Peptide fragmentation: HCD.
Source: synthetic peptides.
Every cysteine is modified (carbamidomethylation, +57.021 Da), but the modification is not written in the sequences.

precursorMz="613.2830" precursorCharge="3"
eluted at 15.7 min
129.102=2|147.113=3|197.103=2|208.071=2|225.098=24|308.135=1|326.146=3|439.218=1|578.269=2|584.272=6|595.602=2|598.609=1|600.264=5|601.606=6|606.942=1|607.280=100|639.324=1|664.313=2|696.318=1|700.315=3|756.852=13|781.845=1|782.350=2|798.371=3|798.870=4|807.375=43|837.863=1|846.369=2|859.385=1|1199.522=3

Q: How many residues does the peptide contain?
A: 15 residues long.

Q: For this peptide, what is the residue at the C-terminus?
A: It is lysine (K).

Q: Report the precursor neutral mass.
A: Applying (m/z − 1.00728) × 3 yields 1836.827 Da.

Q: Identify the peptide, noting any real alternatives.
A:
- SHTGQKPNEYQEYEK (99%)

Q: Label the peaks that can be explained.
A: 147.113 is y1, 439.218 is y3, 696.318 is y5, 859.385 is y6, 1199.522 is y9, 600.264 is y9++, 664.313 is y10++, 756.852 is y12++, 807.375 is y13++, 584.272 is y14+++, 225.098 is b2, 326.146 is b3, 639.324 is b6, 700.315 is b12++, 781.845 is b13++, 846.369 is b14++, 129.102 is y1-H2O, 798.371 is y13-H2O++, 798.870 is y13-NH3++, 308.135 is b3-H2O, 197.103 is a2, 607.280 is prec-H2O+++, 782.350 is b13++ isotope